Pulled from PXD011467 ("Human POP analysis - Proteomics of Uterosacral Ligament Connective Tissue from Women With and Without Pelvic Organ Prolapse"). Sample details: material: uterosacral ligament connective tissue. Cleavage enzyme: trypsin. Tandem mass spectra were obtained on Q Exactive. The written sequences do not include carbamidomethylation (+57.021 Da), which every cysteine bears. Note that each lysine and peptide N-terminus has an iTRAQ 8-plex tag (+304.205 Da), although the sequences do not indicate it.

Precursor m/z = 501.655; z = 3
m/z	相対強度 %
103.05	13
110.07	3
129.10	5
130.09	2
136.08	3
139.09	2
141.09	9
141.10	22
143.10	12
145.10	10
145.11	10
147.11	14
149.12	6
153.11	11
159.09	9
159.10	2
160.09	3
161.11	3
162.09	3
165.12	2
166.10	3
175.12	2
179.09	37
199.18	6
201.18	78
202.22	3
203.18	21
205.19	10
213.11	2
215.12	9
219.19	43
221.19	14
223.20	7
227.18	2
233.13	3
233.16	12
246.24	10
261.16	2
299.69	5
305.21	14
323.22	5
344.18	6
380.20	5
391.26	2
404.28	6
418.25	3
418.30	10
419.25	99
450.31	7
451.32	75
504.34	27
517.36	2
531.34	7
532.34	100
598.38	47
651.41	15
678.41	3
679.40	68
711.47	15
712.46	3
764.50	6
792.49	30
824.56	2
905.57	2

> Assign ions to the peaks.
451.32 y_1 +K | 598.38 y_2 +F | 299.69 y_2^2+ | 711.47 y_3 +L | 824.56 y_4 +L | 419.25 b_1 +N | 532.34 b_2 +I | 679.40 b_3 +F | 792.49 b_4 +L | 905.57 b_5 +L | 391.26 a_1 | 504.34 a_2 | 651.41 a_3 | 764.50 a_4 | 199.18 int(LL-28) | 227.18 int(LL) | 233.16 int(IF-28) | 261.16 int(IF) | 305.21 tag ion

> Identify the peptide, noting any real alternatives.
NIFLLFK
Certainty: 0.99